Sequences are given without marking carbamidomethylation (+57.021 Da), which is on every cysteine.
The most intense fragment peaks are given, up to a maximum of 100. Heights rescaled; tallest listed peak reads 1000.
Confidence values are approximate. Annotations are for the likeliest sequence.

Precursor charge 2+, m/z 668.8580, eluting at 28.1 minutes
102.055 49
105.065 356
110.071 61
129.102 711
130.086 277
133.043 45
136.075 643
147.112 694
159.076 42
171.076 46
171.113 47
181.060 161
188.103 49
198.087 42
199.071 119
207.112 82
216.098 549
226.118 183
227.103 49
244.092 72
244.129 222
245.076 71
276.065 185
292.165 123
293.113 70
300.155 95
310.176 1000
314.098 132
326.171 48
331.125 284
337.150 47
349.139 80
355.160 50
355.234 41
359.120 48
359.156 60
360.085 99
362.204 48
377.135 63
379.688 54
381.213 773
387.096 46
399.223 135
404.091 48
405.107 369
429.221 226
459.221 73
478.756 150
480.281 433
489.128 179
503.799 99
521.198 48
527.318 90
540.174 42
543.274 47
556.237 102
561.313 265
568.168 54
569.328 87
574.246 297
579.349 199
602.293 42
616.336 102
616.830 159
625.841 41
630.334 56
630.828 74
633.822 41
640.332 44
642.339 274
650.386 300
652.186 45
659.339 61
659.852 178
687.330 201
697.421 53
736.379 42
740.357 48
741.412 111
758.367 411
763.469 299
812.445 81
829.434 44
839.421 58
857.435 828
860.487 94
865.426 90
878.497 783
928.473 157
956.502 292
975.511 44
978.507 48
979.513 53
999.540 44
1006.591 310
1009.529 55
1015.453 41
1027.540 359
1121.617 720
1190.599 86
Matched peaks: 129.102 y1-H2O | 130.086 y1-NH3 | 136.075 Y immonium | 147.112 y1 | 171.113 int. AV | 188.103 a2 | 198.087 b2-H2O | 199.071 b2-NH3 | 216.098 b2 | 244.092 int. QD | 244.129 int. DK | 292.165 y2-H2O | 300.155 int. DLA | 310.176 y2 | 314.098 b3-NH3 | 331.125 b3 | 359.156 int. DKD | 379.688 b7^2 | 381.213 y3 | 399.223 int. DLAV | 429.221 b8^2 | 459.221 b4 | 478.756 b9^2 | 480.281 y4 | 503.799 y9^2 | 556.237 b5-H2O | 561.313 y10^2 | 574.246 b5 | 579.349 y5 | 616.336 y11-H2O^2 | 616.830 y11-NH3^2 | 650.386 y6 | 659.339 a6 | 659.852 prec-H2O^2 | 687.330 b6 | 740.357 b7-H2O | 758.367 b7 | 763.469 y7 | 839.421 b8-H2O | 857.435 b8 | 860.487 y8-H2O | 878.497 y8 | 956.502 b9 | 999.540 a10 | 1006.591 y9 | 1009.529 b10-H2O | 1027.540 b10 | 1121.617 y10 | 1190.599 b11
Best hit: SQDKDLAVVAYK [99%]
Chemical formula: C59H97N15O20 | Precursor error: -1.5 ppm | Intensity explained: 76% | From protein: Elongation factor Ts (tsf, A0AAD1BI84) | Position in protein: 320-331 | Taxon: Prevotella intermedia | Order taken from the database: S1-Q2

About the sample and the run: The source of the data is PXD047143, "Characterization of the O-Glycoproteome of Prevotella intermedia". This sample is of Prevotella intermedia ATCC 25611 = DSM 20706 origin. Proteolytic enzyme: trypsin. The mass spectrometer was Orbitrap Fusion Lumos.